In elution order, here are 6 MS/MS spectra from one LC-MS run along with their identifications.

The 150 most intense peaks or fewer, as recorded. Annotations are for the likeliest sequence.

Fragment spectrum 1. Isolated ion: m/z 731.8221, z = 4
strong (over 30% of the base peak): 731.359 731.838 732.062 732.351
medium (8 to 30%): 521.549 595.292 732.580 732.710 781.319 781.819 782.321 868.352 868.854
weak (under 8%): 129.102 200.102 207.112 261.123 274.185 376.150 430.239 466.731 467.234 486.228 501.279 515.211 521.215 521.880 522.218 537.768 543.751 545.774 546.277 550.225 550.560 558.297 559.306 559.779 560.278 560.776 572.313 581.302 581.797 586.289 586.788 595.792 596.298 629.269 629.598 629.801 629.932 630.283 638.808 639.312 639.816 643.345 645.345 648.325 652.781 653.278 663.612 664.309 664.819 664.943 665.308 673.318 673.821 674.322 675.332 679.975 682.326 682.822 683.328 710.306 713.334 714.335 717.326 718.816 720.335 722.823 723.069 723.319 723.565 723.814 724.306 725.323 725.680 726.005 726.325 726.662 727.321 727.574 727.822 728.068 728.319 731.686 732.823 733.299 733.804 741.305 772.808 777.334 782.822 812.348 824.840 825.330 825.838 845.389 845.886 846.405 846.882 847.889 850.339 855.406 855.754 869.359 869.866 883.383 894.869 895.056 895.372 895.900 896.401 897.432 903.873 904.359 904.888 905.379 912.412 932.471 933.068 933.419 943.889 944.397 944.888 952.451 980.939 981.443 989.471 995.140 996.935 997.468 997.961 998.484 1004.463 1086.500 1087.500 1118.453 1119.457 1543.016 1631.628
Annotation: 274.185 (y2), 1118.453 (y9), 652.781 (y11(2+)), 781.319 (y13(2+)), 521.215 (y13(3+)), 824.840 (y14(2+)), 550.225 (y14(3+)), 868.352 (y15(2+)), 903.873 (y16(2+)), 664.943 (y17(3+)), 645.345 (b5), 932.471 (b8), 466.731 (b8(2+)), 559.779 (b9(2+)), 595.292 (b10(2+)), 638.808 (b11(2+)), 682.326 (b12(2+)), 772.808 (y13-17(2+)), 1631.628 (y14-17), 894.869 (y16-18(2+)), 895.372 (y16-17(2+)), 586.289 (b10-18(2+)), 586.788 (b10-17(2+)), 629.801 (b11-18(2+)), 630.283 (b11-17(2+)), 673.318 (b12-18(2+)), 845.389 (b15-18(2+)), 727.321 (parent-18(4+)), 727.574 (parent-17(4+)), 467.234 (b8(2+) iso1), 521.549 (y13(3+) iso1), 521.880 (y13(3+) iso2), 522.218 (y13(3+) iso3), 550.560 (y14(3+) iso1), 560.278 (b9(2+) iso1), 560.776 (b9(2+) iso2), 595.792 (b10(2+) iso1), 596.298 (b10(2+) iso2), 639.312 (b11(2+) iso1), 639.816 (b11(2+) iso2), 653.278 (y11(2+) iso1), 673.821 (b12-18(2+) iso1), 674.322 (b12-18(2+) iso2), 682.822 (b12(2+) iso1), 683.328 (b12(2+) iso2), 727.822 (parent-17(4+) iso1), 728.068 (parent-17(4+) iso2), 728.319 (parent-17(4+) iso3), 781.819 (y13(2+) iso1), 782.321 (y13(2+) iso2), 782.822 (y13(2+) iso3), 845.886 (b15-18(2+) iso1), 868.854 (y15(2+) iso1), 869.359 (y15(2+) iso2), 869.866 (y15(2+) iso3), 1119.457 (y9 iso1)
Candidate: KIHEHGTEWASSPC[Carbamidomethyl]SVC[Carbamidomethyl]SC[Carbamidomethyl]NHGEVR
Confidence: probable, 90%

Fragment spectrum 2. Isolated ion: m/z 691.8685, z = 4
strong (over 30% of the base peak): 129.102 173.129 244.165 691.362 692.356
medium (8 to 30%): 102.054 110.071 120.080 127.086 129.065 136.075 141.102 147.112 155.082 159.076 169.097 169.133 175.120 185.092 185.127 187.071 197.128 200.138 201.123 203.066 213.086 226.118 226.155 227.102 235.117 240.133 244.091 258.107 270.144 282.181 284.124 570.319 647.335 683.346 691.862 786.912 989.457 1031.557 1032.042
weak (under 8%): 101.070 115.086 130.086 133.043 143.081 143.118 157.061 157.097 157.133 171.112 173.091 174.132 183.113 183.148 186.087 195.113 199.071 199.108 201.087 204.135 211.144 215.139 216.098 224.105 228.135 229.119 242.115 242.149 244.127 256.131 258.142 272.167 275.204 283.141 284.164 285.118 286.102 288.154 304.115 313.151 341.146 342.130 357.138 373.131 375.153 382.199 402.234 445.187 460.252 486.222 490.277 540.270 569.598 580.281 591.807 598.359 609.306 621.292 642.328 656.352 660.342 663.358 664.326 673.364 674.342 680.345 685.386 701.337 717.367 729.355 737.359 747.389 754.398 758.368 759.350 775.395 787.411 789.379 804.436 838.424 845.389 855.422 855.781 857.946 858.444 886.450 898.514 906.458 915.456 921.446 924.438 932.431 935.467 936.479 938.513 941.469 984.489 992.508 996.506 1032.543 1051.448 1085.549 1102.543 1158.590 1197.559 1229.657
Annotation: 147.112 (y1), 244.165 (y2), 402.234 (y4), 598.359 (y6), 685.386 (y7), 786.912 (y14(2+)), 857.946 (y16(2+)), 1031.557 (y19(2+)), 201.123 (b2), 288.154 (b3), 129.102 (y1-18), 130.086 (y1-17), 226.155 (y2-18), 242.149 (y5-18(2+)), 591.807 (y11-18(2+)), 183.113 (b2-18), 270.144 (b3-18), 486.222 (b5-18), 173.129 (a2), 240.133 (AAP internal), 256.131 (SAP internal), 286.102 (SDT-18 internal), 304.115 (SDT internal), 375.153 (SDTA internal), 490.277 (PHIAA internal), 102.054 (imm E), 110.071 (imm H), 120.080 (imm F), 174.132 (a2 iso1), 787.411 (y14(2+) iso1), 858.444 (y16(2+) iso1)
Candidate: SLSDTAKPHIAAPFKEEEKSPVSAPK
Confidence: probable, 90%

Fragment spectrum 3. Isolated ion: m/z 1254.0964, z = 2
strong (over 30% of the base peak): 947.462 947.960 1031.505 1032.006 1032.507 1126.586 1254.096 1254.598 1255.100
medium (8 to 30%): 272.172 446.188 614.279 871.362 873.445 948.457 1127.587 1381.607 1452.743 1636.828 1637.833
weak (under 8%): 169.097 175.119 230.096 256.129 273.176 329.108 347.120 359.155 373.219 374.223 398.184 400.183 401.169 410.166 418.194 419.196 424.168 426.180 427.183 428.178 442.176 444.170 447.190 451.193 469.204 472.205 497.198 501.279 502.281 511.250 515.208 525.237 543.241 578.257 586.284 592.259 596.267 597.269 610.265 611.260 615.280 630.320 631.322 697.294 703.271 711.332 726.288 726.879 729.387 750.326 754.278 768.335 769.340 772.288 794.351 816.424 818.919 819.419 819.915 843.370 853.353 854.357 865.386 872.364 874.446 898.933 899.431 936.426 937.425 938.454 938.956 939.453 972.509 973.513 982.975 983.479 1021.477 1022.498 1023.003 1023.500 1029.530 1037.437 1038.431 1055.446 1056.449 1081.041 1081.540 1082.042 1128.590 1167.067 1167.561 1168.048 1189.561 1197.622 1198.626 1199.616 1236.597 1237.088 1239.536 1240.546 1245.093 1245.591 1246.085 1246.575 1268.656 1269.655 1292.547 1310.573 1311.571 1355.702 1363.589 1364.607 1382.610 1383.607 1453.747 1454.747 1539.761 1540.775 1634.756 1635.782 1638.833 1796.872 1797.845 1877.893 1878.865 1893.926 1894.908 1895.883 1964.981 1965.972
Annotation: 175.119 (y1), 272.172 (y2), 373.219 (y3), 501.279 (y4), 630.320 (y5), 729.387 (y6), 816.424 (y7), 873.445 (y8), 972.509 (y9), 1029.530 (y10), 1126.586 (y11), 1197.622 (y12), 1268.656 (y13), 1355.702 (y14), 1452.743 (y15), 726.879 (y15(2+)), 1636.828 (y17), 818.919 (y17(2+)), 1796.872 (y18), 898.933 (y18(2+)), 1893.926 (y19), 947.462 (y19(2+)), 982.975 (y20(2+)), 1031.505 (y21(2+)), 1081.041 (y22(2+)), 1167.067 (y24(2+)), 347.120 (b4), 446.188 (b5), 543.241 (b6), 614.279 (b7), 711.332 (b8), 871.362 (b9), 1055.446 (b11), 1239.536 (b13), 1310.573 (b14), 1381.607 (b15), 1634.756 (b18), 938.454 (y19-18(2+)), 1022.498 (y21-18(2+)), 329.108 (b4-18), 428.178 (b5-18), 596.267 (b7-18), 853.353 (b9-18), 1037.437 (b11-18), 1292.547 (b14-18), 1363.589 (b15-18), 418.194 (a5), 586.284 (a7), 843.370 (a9), 1245.093 (parent-18(2+)), 1245.591 (parent-17(2+)), 1254.096 (parent(2+)), 169.097 (PA internal), 256.129 (PSA internal), 359.155 (EQT internal), 426.180 (PAPC[Carbamidomethyl] internal), 442.176 (PC[Carbamidomethyl]PS internal), 511.250 (PSPSAA internal), 610.265 (PAPC[Carbamidomethyl]PS internal), 273.176 (y2 iso1), 374.223 (y3 iso1), 419.196 (a5 iso1), 427.183 (PAPC[Carbamidomethyl] internal iso1), 447.190 (b5 iso1), 502.281 (y4 iso1), 597.269 (b7-18 iso1), 615.280 (b7 iso1), 631.322 (y5 iso1), 819.419 (y17(2+) iso1), 819.915 (y17(2+) iso2), 854.357 (b9-18 iso1), 872.364 (b9 iso1), 874.446 (y8 iso1), 899.431 (y18(2+) iso1), 938.956 (y19-18(2+) iso1), 939.453 (y19-18(2+) iso2), 947.960 (y19(2+) iso1), 948.457 (y19(2+) iso2), 973.513 (y9 iso1), 983.479 (y20(2+) iso1), 1023.003 (y21-18(2+) iso1), 1023.500 (y21-18(2+) iso2), 1032.006 (y21(2+) iso1), 1032.507 (y21(2+) iso2), 1056.449 (b11 iso1), 1081.540 (y22(2+) iso1), 1082.042 (y22(2+) iso2), 1127.587 (y11 iso1), 1128.590 (y11 iso2), 1167.561 (y24(2+) iso1), 1198.626 (y12 iso1), 1240.546 (b13 iso1), 1246.085 (parent-17(2+) iso1), 1254.598 (parent(2+) iso1), 1255.100 (parent(2+) iso2), 1269.655 (y13 iso1), 1311.571 (b14 iso1), 1382.610 (b15 iso1), 1383.607 (b15 iso2), 1453.747 (y15 iso1), 1454.747 (y15 iso2), 1637.833 (y17 iso1), 1638.833 (y17 iso2)
Candidate: SSGDVPAPC[Carbamidomethyl]PSPSAAPGVGSVEQTPR
Confidence: secure, 99%

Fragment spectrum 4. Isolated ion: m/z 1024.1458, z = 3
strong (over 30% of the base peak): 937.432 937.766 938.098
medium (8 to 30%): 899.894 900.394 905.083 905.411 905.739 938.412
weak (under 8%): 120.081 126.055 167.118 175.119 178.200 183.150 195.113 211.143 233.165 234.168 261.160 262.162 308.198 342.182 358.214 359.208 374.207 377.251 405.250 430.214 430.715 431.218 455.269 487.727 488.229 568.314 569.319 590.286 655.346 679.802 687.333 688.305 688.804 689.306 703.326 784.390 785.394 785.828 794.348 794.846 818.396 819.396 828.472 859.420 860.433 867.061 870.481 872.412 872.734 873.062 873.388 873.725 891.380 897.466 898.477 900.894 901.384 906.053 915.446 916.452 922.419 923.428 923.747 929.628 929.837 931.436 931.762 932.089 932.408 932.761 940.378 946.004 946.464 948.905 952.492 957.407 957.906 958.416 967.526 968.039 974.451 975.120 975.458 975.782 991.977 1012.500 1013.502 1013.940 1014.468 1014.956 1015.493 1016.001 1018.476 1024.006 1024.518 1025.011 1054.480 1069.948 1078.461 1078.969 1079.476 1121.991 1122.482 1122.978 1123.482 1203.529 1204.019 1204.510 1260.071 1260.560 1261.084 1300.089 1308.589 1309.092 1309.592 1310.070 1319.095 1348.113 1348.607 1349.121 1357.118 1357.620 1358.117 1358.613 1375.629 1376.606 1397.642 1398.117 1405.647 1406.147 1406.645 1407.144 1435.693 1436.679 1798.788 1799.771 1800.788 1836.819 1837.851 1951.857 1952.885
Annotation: 175.119 (y1), 359.208 (y3), 703.326 (y6), 859.420 (y7), 430.214 (y7(2+)), 974.451 (y8), 487.727 (y8(2+)), 688.305 (y12(2+)), 794.348 (y14(2+)), 1798.788 (y16), 899.894 (y16(2+)), 957.407 (y17(2+)), 1013.940 (y18(2+)), 1078.461 (y19(2+)), 1121.991 (y20(2+)), 1203.529 (y21(2+)), 1260.071 (y22(2+)), 1308.589 (y23(2+)), 1357.118 (y24(2+)), 905.083 (y24(3+)), 1405.647 (y25(2+)), 937.432 (y25(3+)), 975.120 (y26(3+)), 261.160 (b2), 358.214 (b3), 455.269 (b4), 828.472 (b7), 785.828 (y14-17(2+)), 891.380 (y16-17(2+)), 1069.948 (y19-17(2+)), 1348.113 (b24-17(2+)), 233.165 (a2), 1018.476 (parent-17(3+)), 308.198 (LPP internal), 374.207 (PLY internal), 405.250 (LPPP internal), 568.314 (PPPLY internal), 590.286 (PLYSE internal), 655.346 (PPPLYS internal), 687.333 (PPLYSE internal), 120.081 (imm F), 234.168 (a2 iso1), 262.162 (b2 iso1), 430.715 (y7(2+) iso1), 431.218 (y7(2+) iso2), 488.229 (y8(2+) iso1), 569.319 (PPPLY internal iso1), 688.804 (y12(2+) iso1), 689.306 (y12(2+) iso2), 794.846 (y14(2+) iso1), 900.394 (y16(2+) iso1), 900.894 (y16(2+) iso2), 905.411 (y24(3+) iso1), 905.739 (y24(3+) iso2), 937.766 (y25(3+) iso1), 938.098 (y25(3+) iso2), 957.906 (y17(2+) iso1), 958.416 (y17(2+) iso2), 975.458 (y26(3+) iso1), 1078.969 (y19(2+) iso1), 1079.476 (y19(2+) iso2), 1309.092 (y23(2+) iso1), 1309.592 (y23(2+) iso2), 1348.607 (b24-17(2+) iso1), 1357.620 (y24(2+) iso1), 1358.117 (y24(2+) iso2), 1358.613 (y24(2+) iso3), 1406.147 (y25(2+) iso1), 1406.645 (y25(2+) iso2), 1407.144 (y25(2+) iso3)
Candidate: FLPPPLYSEIDPNPDQSADDRPSC[Carbamidomethyl]PSR
Confidence: probable, 90%

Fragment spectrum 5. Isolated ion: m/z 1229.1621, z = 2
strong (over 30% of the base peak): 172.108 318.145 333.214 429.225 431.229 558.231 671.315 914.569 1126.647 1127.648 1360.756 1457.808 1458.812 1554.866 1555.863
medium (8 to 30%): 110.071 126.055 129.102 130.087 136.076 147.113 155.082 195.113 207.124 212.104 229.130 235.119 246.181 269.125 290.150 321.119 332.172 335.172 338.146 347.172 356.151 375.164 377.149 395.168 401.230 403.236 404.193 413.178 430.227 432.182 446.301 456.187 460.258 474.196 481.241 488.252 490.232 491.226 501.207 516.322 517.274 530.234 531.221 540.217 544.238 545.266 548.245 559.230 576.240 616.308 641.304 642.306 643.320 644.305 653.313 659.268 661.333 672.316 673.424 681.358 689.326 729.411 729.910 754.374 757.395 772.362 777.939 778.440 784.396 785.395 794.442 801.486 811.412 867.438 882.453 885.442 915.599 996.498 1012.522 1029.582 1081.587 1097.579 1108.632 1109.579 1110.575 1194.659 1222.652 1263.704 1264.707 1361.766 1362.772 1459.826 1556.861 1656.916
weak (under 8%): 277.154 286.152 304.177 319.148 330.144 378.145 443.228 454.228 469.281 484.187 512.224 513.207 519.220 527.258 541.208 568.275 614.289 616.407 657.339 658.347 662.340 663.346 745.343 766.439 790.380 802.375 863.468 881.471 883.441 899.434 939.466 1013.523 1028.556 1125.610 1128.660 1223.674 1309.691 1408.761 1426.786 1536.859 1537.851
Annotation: 147.113 (y1), 246.181 (y2), 333.214 (y3), 446.301 (y4), 616.407 (y6), 673.424 (y7), 801.486 (y9), 914.569 (y10), 1126.647 (y12), 1263.704 (y13), 1360.756 (y14), 1457.808 (y15), 729.411 (y15(2+)), 1554.866 (y16), 777.939 (y16(2+)), 413.178 (b6), 576.240 (b7), 689.326 (b8), 129.102 (y1-18), 130.087 (y1-17), 1108.632 (y12-18), 1536.859 (y16-18), 1537.851 (y16-17), 338.146 (b5-18), 395.168 (b6-18), 558.231 (b7-18), 671.315 (b8-18), 784.396 (b9-18), 885.442 (b10-18), 657.339 (b14-18(2+)), 548.245 (a7), 661.333 (a8), 155.082 (GP internal), 195.113 (PP internal), 207.124 (PH-28 internal), 212.104 (GGP internal), 235.119 (PH internal), 269.125 (GGPG internal), 277.154 (YL internal), 318.145 (PGY internal), 332.172 (PPH internal), 375.164 (GPGY internal), 429.225 (PPPH internal), 431.229 (PGYL internal), 454.228 (PDLGA internal), 641.304 (PPPHPD internal), 110.071 (imm H), 136.076 (imm Y), 319.148 (PGY internal iso1), 430.227 (PPPH internal iso1), 559.230 (b7-18 iso1), 642.306 (PPPHPD internal iso1), 662.340 (a8 iso1), 672.316 (b8-18 iso1), 729.910 (y15(2+) iso1), 778.440 (y16(2+) iso1), 785.395 (b9-18 iso1), 1127.648 (y12 iso1), 1128.660 (y12 iso2), 1264.707 (y13 iso1), 1361.766 (y14 iso1), 1362.772 (y14 iso2), 1458.812 (y15 iso1), 1459.826 (y15 iso2), 1555.863 (y16 iso1), 1556.861 (y16 iso2)
Candidate: GSGGPGYLLTPPPHPDLGAGGLLSVK
Confidence: secure, 99%

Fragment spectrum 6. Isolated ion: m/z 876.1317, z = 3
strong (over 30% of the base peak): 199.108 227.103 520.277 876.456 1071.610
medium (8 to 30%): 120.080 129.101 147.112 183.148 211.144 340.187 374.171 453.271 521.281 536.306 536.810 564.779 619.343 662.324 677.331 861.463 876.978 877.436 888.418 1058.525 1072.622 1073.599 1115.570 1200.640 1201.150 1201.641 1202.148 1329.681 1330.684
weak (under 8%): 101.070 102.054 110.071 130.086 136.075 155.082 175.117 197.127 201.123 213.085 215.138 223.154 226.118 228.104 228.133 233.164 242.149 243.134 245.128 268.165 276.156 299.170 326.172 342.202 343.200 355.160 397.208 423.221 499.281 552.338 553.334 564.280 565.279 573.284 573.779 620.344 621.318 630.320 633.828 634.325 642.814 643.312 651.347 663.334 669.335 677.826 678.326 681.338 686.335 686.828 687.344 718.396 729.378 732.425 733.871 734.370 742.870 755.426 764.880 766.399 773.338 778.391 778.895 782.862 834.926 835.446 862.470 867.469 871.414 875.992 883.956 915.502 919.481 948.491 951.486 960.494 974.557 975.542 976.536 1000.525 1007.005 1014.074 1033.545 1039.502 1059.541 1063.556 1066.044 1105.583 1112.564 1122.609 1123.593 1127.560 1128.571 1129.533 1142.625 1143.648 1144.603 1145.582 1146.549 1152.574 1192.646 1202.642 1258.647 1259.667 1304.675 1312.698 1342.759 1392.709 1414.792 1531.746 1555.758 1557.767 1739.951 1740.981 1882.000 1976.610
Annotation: 147.112 (y1), 276.156 (y2), 423.221 (y3), 520.277 (y4), 619.343 (y5), 732.425 (y6), 861.463 (y7), 974.557 (y8), 1071.610 (y9), 536.306 (y9(2+)), 1142.625 (y10), 1342.759 (y12), 1200.640 (y22(2+)), 227.103 (b2), 888.418 (b8), 642.814 (b12(2+)), 686.335 (b13(2+)), 742.870 (b14(2+)), 1555.758 (b15), 778.391 (b15(2+)), 129.101 (y1-18), 130.086 (y1-17), 755.426 (y14-17(2+)), 677.331 (b13-18(2+)), 733.871 (b14-18(2+)), 734.370 (b14-17(2+)), 199.108 (a2), 183.148 (PL-28 internal), 197.127 (VP internal), 201.123 (SL internal), 211.144 (PL internal), 213.085 (PD internal), 215.138 (LE-28 internal), 243.134 (LE internal), 245.128 (PF internal), 299.170 (QGL internal), 326.172 (PDL internal), 340.187 (PLE internal), 342.202 (EIV internal), 355.160 (PEQ internal), 374.171 (PFE internal), 397.208 (PDLA internal), 453.271 (PLEI internal), 552.338 (PLEIV internal), 662.324 (PEQGLH internal), 101.070 (imm Q), 102.054 (imm E), 110.071 (imm H), 120.080 (imm F), 228.104 (b2 iso1), 521.281 (y4 iso1), 536.810 (y9(2+) iso1), 620.344 (y5 iso1), 643.312 (b12(2+) iso1), 663.334 (PEQGLH internal iso1), 778.895 (b15(2+) iso1), 862.470 (y7 iso1), 1072.622 (y9 iso1), 1201.150 (y22(2+) iso1)
Candidate: PEPEQGLHPDLASLAPLEIVPFEK
Confidence: secure, 99%

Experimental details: Sample conditions: run type: standard. Note that fragmentation was by HCD. Sample: chemically synthesised peptides.